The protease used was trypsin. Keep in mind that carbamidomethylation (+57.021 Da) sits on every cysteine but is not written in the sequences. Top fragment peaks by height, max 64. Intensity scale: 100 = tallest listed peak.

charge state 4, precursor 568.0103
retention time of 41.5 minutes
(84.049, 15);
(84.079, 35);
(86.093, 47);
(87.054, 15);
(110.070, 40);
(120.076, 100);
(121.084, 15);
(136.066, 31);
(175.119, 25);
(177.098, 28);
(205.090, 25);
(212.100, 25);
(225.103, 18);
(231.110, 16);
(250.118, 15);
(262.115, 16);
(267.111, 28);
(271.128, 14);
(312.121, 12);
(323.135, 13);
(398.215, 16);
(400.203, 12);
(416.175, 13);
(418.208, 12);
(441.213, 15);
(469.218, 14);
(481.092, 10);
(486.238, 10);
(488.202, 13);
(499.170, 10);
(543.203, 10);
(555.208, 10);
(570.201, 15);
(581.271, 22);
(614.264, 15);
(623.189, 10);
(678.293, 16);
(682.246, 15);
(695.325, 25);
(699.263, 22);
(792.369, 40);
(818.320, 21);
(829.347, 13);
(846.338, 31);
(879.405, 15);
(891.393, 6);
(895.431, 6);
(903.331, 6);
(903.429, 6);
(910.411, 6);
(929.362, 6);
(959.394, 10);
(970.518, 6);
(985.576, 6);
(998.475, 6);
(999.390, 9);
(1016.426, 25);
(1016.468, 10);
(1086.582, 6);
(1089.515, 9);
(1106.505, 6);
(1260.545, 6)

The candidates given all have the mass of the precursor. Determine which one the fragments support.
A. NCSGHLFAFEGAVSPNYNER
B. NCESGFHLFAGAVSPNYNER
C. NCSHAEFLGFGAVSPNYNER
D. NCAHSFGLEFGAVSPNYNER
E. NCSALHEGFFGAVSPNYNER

Chosen: C (NCSHAEFLGFGAVSPNYNER). For the b and y ions, the match counts are 7 for A, 7 for B, 13 for C, 9 for D and 8 for E.

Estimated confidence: 0.99
Explained peaks:
175.119 → y1
418.208 → y3
581.271 → y4
695.325 → y5
792.369 → y6
879.405 → y7
1106.505 → y10
499.170 → b4
570.201 → b5
699.263 → b6
846.338 → b7
959.394 → b8
1016.426 → b9
400.203 → y3-H2O
678.293 → y5-NH3
1089.515 → y10-NH3
682.246 → b6-NH3
999.390 → b9-NH3
87.054 → a1
818.320 → a7
110.070 → H immonium